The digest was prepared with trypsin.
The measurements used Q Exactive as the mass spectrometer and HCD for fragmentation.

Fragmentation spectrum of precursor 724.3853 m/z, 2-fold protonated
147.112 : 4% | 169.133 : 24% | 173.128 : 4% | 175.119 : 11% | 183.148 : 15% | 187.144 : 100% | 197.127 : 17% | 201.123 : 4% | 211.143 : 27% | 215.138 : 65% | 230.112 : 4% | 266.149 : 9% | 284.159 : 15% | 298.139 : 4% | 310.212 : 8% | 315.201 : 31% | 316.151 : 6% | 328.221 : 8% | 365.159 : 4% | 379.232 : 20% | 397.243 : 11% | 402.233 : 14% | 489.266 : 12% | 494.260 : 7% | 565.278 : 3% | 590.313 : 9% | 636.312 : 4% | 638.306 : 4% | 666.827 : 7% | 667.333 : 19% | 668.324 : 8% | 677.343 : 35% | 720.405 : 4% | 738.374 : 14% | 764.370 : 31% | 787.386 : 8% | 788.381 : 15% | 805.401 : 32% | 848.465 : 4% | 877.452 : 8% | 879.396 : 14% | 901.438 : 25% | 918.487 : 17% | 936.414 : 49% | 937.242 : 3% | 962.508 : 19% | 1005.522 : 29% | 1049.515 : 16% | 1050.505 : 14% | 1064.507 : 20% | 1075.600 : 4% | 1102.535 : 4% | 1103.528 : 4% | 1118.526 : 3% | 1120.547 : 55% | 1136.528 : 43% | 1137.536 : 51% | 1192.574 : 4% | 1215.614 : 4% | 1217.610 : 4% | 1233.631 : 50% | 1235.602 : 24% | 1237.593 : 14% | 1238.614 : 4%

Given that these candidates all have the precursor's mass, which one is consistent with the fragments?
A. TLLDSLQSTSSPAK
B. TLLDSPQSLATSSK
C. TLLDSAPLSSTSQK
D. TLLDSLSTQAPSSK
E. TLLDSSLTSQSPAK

Choice A (TLLDSLQSTSSPAK). Ion types: b and y; matched: 13 for A, 7 for B, 7 for C, 9 for D and 9 for E.

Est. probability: 99%
Peaks accounted for: 147.112 (y1) | 315.201 (y3) | 402.233 (y4) | 489.266 (y5) | 590.313 (y6) | 677.343 (y7) | 805.401 (y8) | 918.487 (y9) | 1005.522 (y10) | 1120.547 (y11) | 1233.631 (y12) | 215.138 (b2) | 328.221 (b3) | 201.123 (y2-NH3) | 787.386 (y8-H2O) | 788.381 (y8-NH3) | 494.260 (y10-H2O(2+)) | 1102.535 (y11-H2O) | 1103.528 (y11-NH3) | 1215.614 (y12-H2O) | 197.127 (b2-H2O) | 310.212 (b3-H2O) | 187.144 (a2) | 298.139 (LDS-H2O internal) | 316.151 (LDS internal)